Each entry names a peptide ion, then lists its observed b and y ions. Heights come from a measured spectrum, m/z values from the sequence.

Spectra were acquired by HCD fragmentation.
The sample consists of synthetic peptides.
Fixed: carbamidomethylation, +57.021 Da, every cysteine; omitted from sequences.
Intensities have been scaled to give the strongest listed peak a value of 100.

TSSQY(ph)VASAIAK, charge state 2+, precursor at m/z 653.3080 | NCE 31
1204.56/1% = y11
1117.53/29% = y10
1030.50/11% = y9
975.38/2% = b9
902.44/100% = y8
817.31/1% = b7
746.28/3% = b6
659.41/61% = y7
647.21/8% = b5
602.78/8% = y11++
560.34/59% = y6
559.27/49% = y10++
515.75/25% = y9++
489.30/38% = y5
404.18/5% = b4
402.27/16% = y4
331.23/17% = y3
218.15/51% = y2
189.09/27% = b2
147.11/20% = y1

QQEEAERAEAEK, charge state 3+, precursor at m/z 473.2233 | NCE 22
645.30/9% = y11++
636.28/6% = b11++
581.27/100% = y10++
516.75/45% = y9++
452.23/64% = y8++
416.71/18% = y7++
352.19/6% = y6++
347.19/3% = y3
257.12/3% = b2
147.11/6% = y1

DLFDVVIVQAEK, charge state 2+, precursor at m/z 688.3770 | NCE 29
1147.64/48% = y10
1000.57/66% = y9
885.54/35% = y8
786.47/100% = y7
689.35/9% = b6
687.40/68% = y6
590.28/22% = b5
574.32/40% = y5
491.21/41% = b4
475.25/21% = y4
376.19/14% = b3
347.19/11% = y3
229.12/56% = b2
147.11/7% = y1

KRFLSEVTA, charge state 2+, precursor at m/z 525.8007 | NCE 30
961.55/3% = b8
860.50/94% = b7
761.43/65% = b6
632.39/6% = b5
545.36/11% = b4
481.28/43% = b8++
430.75/57% = b7++
381.22/24% = b6++
316.70/2% = b5++
290.17/6% = y3
285.20/2% = b2
191.10/100% = y2

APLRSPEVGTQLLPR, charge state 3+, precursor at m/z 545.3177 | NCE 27
1136.61/6% = b11
1008.55/12% = b10
907.50/32% = b9
883.54/11% = y8
850.48/46% = b8
784.47/59% = y7
781.95/11% = y14++
751.41/74% = b7
733.43/27% = y13++
727.45/20% = y6
676.89/5% = y12++
626.40/63% = y5
625.35/12% = b12++
568.81/26% = b11++
555.32/4% = y10++
525.31/9% = b5
504.78/16% = b10++
498.34/100% = y4
454.25/14% = b9++
442.27/5% = y8++
438.28/5% = b4
425.74/28% = b8++
392.74/4% = y7++
385.26/63% = y3
376.21/31% = b7++
364.23/14% = y6++
313.70/10% = y5++
272.17/53% = y2
175.12/7% = y1
169.10/6% = b2

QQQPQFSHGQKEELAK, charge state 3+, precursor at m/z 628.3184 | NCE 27
1126.59/1% = y10
1039.55/1% = y9
902.49/5% = y8
868.92/2% = b15++
813.92/6% = y14++
749.89/100% = y13++
717.41/2% = y6
701.36/6% = y12++
637.33/10% = y11++
610.29/3% = b5
563.80/7% = y10++
520.28/3% = y9++
451.75/2% = y8++
385.18/4% = b3
331.23/3% = y3
257.12/14% = b2
218.15/4% = y2
147.11/7% = y1

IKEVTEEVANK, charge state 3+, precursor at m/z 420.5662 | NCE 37
889.46/2% = y8
829.43/3% = b7
790.39/3% = y7
700.39/4% = b6
689.35/7% = y6
571.34/5% = b5
560.30/23% = y5
500.27/2% = b9++
470.30/6% = b4
431.26/48% = y4
371.23/22% = b3
332.19/100% = y3
286.18/1% = b5++
261.16/80% = y2
242.19/14% = b2
216.13/3% = y4++
147.11/46% = y1